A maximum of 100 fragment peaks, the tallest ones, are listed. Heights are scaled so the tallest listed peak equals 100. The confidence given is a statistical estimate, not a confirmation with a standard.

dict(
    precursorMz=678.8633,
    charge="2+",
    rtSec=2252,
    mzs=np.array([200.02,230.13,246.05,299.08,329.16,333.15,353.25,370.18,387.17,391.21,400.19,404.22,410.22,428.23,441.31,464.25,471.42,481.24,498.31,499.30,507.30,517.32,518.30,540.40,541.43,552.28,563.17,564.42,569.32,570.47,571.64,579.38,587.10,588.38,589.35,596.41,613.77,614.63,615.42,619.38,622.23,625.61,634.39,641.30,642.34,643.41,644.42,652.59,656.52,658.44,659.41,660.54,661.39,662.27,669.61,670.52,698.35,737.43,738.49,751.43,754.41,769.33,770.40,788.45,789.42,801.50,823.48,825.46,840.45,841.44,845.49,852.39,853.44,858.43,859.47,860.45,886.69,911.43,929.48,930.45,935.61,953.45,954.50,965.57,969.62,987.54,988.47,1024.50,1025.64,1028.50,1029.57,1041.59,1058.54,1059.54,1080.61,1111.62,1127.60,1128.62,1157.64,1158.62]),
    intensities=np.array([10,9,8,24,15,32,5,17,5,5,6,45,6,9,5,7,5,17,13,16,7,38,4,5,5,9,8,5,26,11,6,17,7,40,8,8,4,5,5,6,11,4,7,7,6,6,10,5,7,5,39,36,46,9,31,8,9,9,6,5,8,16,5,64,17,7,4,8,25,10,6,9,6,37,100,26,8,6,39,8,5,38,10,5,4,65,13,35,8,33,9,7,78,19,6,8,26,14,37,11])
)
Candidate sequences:
1. AQVAQAEAALASAR [99%]
Modified residues: none
Formula: C56H97N19O20
Theoretical neutral mass: 1355.7157 Da
Mass error: -2.7 ppm
Matched intensity: 64%
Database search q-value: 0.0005
Annotation: b2 at 200.02; y2 at 246.05; b3 at 299.08; y3 at 333.15; b4-NH3 at 353.25; b4 at 370.18; y4-NH3 at 387.17; y4 at 404.22; b5-NH3 at 481.24; b5 at 498.31; y5-H2O at 499.30; y5 at 517.32; y5 13C at 518.30; b6-NH3 at 552.28; b6 at 569.32; b6 13C at 570.47; y12++ at 579.38; y6 at 588.38; y6 13C at 589.35; y7-H2O at 641.30; y7 at 659.41; precursor-H2O++ at 669.61; b7 at 698.35; b8-H2O at 751.43; b8 at 769.33; y8 at 788.45; y8 13C at 789.42; b9-NH3 at 823.48; b9 at 840.45; y9 at 859.47; y9 13C at 860.45; b10 at 953.45; b10 13C at 954.50; y10-H2O at 969.62; y10 at 987.54; y10 13C at 988.47; b11 at 1024.50; b11 13C at 1025.64; y11-NH3 at 1041.59; y11 at 1058.54; y11 13C at 1059.54; b12 at 1111.62; y12 at 1157.64; y12 13C at 1158.62

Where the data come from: enzyme=trypsin. Instrument used: LTQ Orbitrap Velos. Fragmentation used: CID. Low-resolution MS/MS; allow 0.5 m/z on fragment masses.